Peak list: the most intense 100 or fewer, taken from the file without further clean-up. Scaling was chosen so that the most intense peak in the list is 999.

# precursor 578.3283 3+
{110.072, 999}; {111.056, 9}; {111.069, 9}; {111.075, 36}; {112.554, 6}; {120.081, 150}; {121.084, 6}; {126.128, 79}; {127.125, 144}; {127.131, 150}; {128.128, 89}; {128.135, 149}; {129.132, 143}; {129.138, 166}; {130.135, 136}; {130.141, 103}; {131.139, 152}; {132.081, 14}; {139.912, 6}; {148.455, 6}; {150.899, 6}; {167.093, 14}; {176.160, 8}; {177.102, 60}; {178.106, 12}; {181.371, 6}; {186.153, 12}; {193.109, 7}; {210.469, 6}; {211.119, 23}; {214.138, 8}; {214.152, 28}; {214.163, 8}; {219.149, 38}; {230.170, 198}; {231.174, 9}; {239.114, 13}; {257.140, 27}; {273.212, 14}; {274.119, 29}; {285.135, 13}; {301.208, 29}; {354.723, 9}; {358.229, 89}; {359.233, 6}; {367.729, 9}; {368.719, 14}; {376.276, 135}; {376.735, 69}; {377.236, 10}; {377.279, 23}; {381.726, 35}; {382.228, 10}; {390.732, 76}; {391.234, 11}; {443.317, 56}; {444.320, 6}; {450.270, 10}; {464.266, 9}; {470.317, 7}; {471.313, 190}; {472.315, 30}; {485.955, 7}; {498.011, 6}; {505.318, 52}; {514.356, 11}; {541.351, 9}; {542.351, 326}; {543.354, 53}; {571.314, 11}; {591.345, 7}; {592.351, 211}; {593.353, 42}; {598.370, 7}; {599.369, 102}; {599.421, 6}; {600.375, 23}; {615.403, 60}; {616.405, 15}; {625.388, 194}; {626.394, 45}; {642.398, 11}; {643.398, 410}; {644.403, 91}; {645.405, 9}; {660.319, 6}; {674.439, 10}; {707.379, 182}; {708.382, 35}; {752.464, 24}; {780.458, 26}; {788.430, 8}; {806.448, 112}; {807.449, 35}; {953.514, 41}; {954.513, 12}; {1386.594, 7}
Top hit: [TMT6plex]-AGIATHFVDSEK[TMT6plex] (very strong, 99%)
Modified residues: a TMT 6/10/11-plex tag on the N-terminus and a TMT 6/10/11-plex tag on K12
Chemical formula: C72[13C]8H127N17[15N]2O23
Theoretical neutral mass: 1731.9561 Da
Precursor error: +4.0 ppm
Explained intensity: 90%
Protein match: 3-hydroxyisobutyryl-CoA hydrolase, mitochondrial (Hibch, Q8QZS1)
Position in protein: 209-220
Organism: Mus musculus
Assignments: 110.072 imm. H | 111.075 imm. H 13C | 120.081 imm. F | 121.084 imm. F 13C | 126.128 reporter | 127.125 reporter | 127.131 reporter | 128.128 reporter | 128.135 reporter | 129.132 reporter | 129.138 reporter | 130.135 reporter | 130.141 reporter | 131.139 reporter | 211.119 internal TH-CO | 230.170 whole tag | 231.174 whole tag 13C | 239.114 internal TH | 257.140 internal HF-CO | 273.212 a1+ | 285.135 internal HF | 301.208 b1+ | 358.229 b2+ | 359.233 b2+ 13C | 376.276 y1+ | 377.279 y1+ 13C | 381.726 b6-H2O++ | 382.228 b6-H2O++ 13C | 390.732 b6++ | 391.234 b6++ 13C | 443.317 a3+ | 444.320 a3+ 13C | 464.266 b7++ | 471.313 b3+ | 472.315 b3+ 13C | 505.318 y2+ | 514.356 a4+ | 542.351 b4+ | 543.354 b4+ 13C | 571.314 b9++ | 592.351 y3+ | 593.353 y3+ 13C | 615.403 a5+ | 616.405 a5+ 13C | 625.388 b5-H2O+ | 626.394 b5-H2O+ 13C | 643.398 b5+ | 644.403 b5+ 13C | 645.405 b5+ 13C2 | 707.379 y4+ | 708.382 y4+ 13C | 752.464 a6+ | 780.458 b6+ | 788.430 y5-H2O+ | 806.448 y5+ | 807.449 y5+ 13C | 953.514 y6+ | 954.513 y6+ 13C

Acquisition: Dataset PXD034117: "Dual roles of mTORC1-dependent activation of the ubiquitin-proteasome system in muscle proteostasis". The sample material stems from Mus musculus. Proteomics of mouse muscle with chronic mTORC1 stimulation through muscle-specific Tsc1 deletion, with or without PKB/Akt stimulation, compared with controls. The study tests how mTORC1 drives ubiquitin-proteasome system stimulation and muscle atrophy. Sample details: material: skeletal muscle. Digestion of the proteins employed trypsin. MS used: Q Exactive HF.